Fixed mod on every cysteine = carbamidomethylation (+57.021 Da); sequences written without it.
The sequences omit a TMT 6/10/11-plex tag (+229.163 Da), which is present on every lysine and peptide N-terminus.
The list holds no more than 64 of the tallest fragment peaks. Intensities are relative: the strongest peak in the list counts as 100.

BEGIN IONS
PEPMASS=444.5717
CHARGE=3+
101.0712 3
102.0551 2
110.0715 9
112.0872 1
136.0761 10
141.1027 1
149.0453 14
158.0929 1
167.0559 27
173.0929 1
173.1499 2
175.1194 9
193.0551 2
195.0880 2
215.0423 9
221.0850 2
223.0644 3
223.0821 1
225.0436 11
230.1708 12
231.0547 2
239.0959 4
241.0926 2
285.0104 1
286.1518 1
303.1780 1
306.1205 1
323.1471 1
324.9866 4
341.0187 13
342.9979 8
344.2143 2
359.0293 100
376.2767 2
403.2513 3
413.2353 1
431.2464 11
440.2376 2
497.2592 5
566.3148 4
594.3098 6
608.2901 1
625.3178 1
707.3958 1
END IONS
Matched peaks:
| m/z | ion |
|---|---|
| 175.12 | y1 +R |
| 303.18 | y2 +Q |
| 440.24 | y3 +H |
| 497.26 | y4 +G |
| 625.32 | y5 +Q |
| 344.21 | b1 +N |
| 431.25 | b2 +S |
| 594.31 | b3 +Y |
| 707.40 | b4 +L |
| 158.09 | y1-NH3 |
| 286.15 | y2-NH3 |
| 608.29 | y5-NH3 |
| 413.24 | b2-H2O |
| 403.25 | a2 |
| 566.31 | a3 |
| 323.15 | QGH internal |
| 101.07 | immonium Q |
| 110.07 | immonium H |
| 112.09 | immonium R-NH3 |
| 136.08 | immonium Y |
| 230.17 | intact tag |
Interpretation: NSYLQGHQR
ID confidence: almost certain, 99%
Close rivals: none found
Mods: only the fixed ones
Monoisotopic mass: 1330.6945 Da
Error: -0.9 ppm
Share of listed intensity explained: 29%
From protein: Zinc finger protein 112 (ZNF112, Q9UJU3)
Residues: 593-601
Species: Homo sapiens
Measured neutral mass: 1330.693 Da
Order not shown by the fragments: none

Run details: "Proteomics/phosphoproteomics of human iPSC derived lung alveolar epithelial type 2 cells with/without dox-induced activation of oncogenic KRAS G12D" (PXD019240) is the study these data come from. The sample was sourced from Homo sapiens. Experimental condition: strain: iPSC line with NKX2-1 GFP and SFTPC tdTomato reporters; material: iPSC-derived alveolar epithelial type 2 cells; genotype: doxycycline-inducible KRAS G12D in AAVS1; extract: whole proteome; tmt mix: doxycycline vs vehicle. The proteins underwent trypsin digestion. Instrument for these spectra: Q Exactive HF-X. Fragments with a clear isotope pattern were recalculated as singly charged ions.